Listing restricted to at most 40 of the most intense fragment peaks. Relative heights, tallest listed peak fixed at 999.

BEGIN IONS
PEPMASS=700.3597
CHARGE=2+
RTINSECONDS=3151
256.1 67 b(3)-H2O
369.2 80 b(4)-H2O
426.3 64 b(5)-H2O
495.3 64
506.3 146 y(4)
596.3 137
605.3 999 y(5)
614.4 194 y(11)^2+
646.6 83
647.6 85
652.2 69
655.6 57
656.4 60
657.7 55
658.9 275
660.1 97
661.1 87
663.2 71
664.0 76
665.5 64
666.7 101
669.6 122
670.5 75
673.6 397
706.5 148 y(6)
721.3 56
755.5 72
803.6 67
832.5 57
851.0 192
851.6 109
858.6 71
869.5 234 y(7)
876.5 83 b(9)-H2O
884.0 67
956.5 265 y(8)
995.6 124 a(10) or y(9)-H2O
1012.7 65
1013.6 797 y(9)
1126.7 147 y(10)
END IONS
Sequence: ATTLGSYTVQ[Deamidated]MVK
Reliability: 95%
Close rivals: -
Matched intensity: 55%
Cleavages seen: 8 of 12
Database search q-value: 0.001
Precursor neutral mass: 1398.705 Da
Order taken from the database: A1-T2, Q10-K13

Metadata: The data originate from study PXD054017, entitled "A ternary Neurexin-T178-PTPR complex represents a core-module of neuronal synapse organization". Organisms in this study: Mus musculus and Rattus norvegicus. Sample details: material: brain membrane fraction; treatment: affinity purification with anti-NRX1A; method: Orbitrap Elite, CID top10. Proteolysis was carried out with trypsin. These are CID spectra. Expect fragment mass errors of up to 0.5 m/z.